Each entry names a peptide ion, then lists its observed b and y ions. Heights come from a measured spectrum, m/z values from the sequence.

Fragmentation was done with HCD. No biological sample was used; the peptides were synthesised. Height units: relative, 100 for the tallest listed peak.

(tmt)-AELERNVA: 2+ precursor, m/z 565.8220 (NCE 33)
189.123 11 y2
301.207 29 b1
414.742 99 b5^2
430.250 54 b2
459.267 48 y4
471.764 100 b6^2
521.298 78 b7^2
543.334 54 b3
672.377 74 b4
830.437 24 y7

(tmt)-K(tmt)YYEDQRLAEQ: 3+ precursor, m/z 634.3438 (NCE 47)
147.076 45 y1
276.119 4 y2
294.218 33 b1^2
347.156 3 y3
375.749 28 b2^2
457.281 29 b3^2
460.240 2 y4
521.802 30 b4^2
579.316 100 b5^2
587.428 14 b1
616.341 42 y5
643.345 18 b6^2
744.400 60 y6
750.491 4 b2
813.456 2 b9^2
859.427 6 y7
913.555 2 b3
988.469 3 y8
1151.533 4 y9
1157.624 5 b5
1285.683 3 b6
1314.596 4 y10

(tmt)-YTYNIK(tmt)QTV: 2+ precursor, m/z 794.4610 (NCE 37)
118.086 2 y1
219.134 2 y2
347.193 3 y3
393.234 100 b1
466.292 17 y6^2
494.281 60 b2
621.368 85 b6^2
657.345 39 b3
685.398 71 b7^2
704.450 77 y4
735.922 34 b8^2
771.387 96 b4
817.534 25 y5
884.472 52 b5
931.577 30 y6
1094.641 26 y7
1195.688 42 y8

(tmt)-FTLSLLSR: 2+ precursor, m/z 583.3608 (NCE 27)
175.119 100 y1
262.151 14 y2
377.239 66 b1
478.286 18 b2
575.351 76 y5
591.370 18 b3
678.402 40 b4
688.435 18 y6
789.483 65 y7
791.486 71 b5
904.570 69 b6
991.603 49 b7

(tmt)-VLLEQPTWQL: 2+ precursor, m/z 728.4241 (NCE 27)
132.102 1 y1
260.160 28 y2
329.239 3 b1
442.323 4 b2
446.240 14 y3
555.407 9 b3
644.340 27 y5
684.449 20 b4
772.399 1 y6
812.508 100 b5
909.561 1 b6
1010.608 55 b7
1196.688 22 b8

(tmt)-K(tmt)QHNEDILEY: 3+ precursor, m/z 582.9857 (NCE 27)
182.081 33 y1
311.124 5 y2
424.208 2 y3
426.776 2 b3^2
483.798 2 b4^2
548.319 4 b5^2
605.833 79 b6^2
662.375 100 b7^2
718.917 72 b8^2
783.438 44 b9^2

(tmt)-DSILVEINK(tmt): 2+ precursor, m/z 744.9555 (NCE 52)
345.197 78 b1
376.276 13 y1
432.229 100 b2
490.319 8 y2
545.313 46 b3
603.403 3 y3
658.397 23 b4
732.445 1 y4
757.466 5 b5
886.508 2 b6

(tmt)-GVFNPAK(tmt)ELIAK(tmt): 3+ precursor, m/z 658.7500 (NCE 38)
287.192 26 b1
376.276 50 y1
386.260 46 b2
447.313 77 y2
533.328 35 b3
560.397 51 y3
580.394 21 y6^2
586.863 49 b7^2
615.913 5 y7^2
647.371 80 b4
651.385 100 b8^2
664.439 80 y8^2
673.481 42 y4
707.927 74 b9^2
721.461 20 y9^2
744.424 5 b5
764.469 43 b10^2
794.995 29 y10^2
799.987 19 b11^2
802.524 30 y5
815.461 11 b6
844.529 5 y11^2
1159.781 7 y6
1301.762 3 b8
1327.871 3 y8

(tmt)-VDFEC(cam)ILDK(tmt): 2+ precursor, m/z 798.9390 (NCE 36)
329.239 30 b1
376.276 100 y1
444.266 77 b2
491.303 23 y2
591.334 13 b3
604.387 25 y3
717.471 10 y4
720.377 29 b4
877.501 23 y5
880.407 33 b5
993.491 23 b6
1006.544 13 y6
1106.575 20 b7
1153.612 30 y7
1221.602 51 b8
1268.639 27 y8

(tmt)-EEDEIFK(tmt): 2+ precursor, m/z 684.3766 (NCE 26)
359.213 48 b1
376.276 52 y1
488.255 32 b2
523.344 37 y2
603.282 100 b3
636.428 22 y3
732.325 27 b4
765.471 45 y4
845.409 16 b5
880.498 8 y5
992.477 6 b6
1009.540 6 y6

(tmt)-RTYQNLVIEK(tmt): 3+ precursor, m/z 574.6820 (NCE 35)
193.639 2 b1^2
244.163 6 b2^2
309.705 3 y3^2
325.695 3 b3^2
376.276 39 y1
386.271 2 b1
389.724 11 b4^2
446.746 70 b5^2
487.319 7 b2
503.288 78 b6^2
505.318 71 y2
552.822 51 b7^2
609.364 9 b8^2
618.402 100 y3
650.382 3 b3
673.885 8 b9^2
717.471 34 y4
778.441 3 b4
830.555 6 y5
892.484 14 b5
944.598 2 y6
1005.568 9 b6
1104.636 5 b7
1217.720 2 b8
1346.763 1 b9

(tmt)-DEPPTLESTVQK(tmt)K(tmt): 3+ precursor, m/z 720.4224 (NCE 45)
345.197 100 b1
367.270 2 y2^2
376.276 33 y1
431.300 4 y3^2
474.240 91 b2
480.834 4 y4^2
531.358 3 y5^2
571.292 30 b3
574.874 8 y6^2
639.395 4 y7^2
668.345 2 b4
695.937 4 y8^2
733.534 14 y2
746.461 4 y9^2
769.393 26 b5
794.987 8 y10^2
843.514 6 y11^2
861.592 14 y3
882.477 9 b6
960.661 7 y4
1011.520 7 b7
1061.708 5 y5
1098.552 3 b8
1148.740 9 y6
1199.599 3 b9
1277.783 6 y7
1390.867 2 y8
1491.915 1 y9
1588.967 2 y10

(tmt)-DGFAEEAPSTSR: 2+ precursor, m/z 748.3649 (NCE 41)
175.119 81 y1
262.151 22 y2
345.197 76 b1
363.199 11 y3
402.219 45 b2
450.231 5 y4
547.283 45 y5
549.287 69 b3
618.321 84 y6
620.324 66 b4
747.363 31 y7
749.367 91 b5
876.406 11 y8
878.409 100 b6
947.443 18 y9
949.446 43 b7
1046.499 2 b8
1094.511 6 y10
1133.531 10 b9
1151.533 58 y11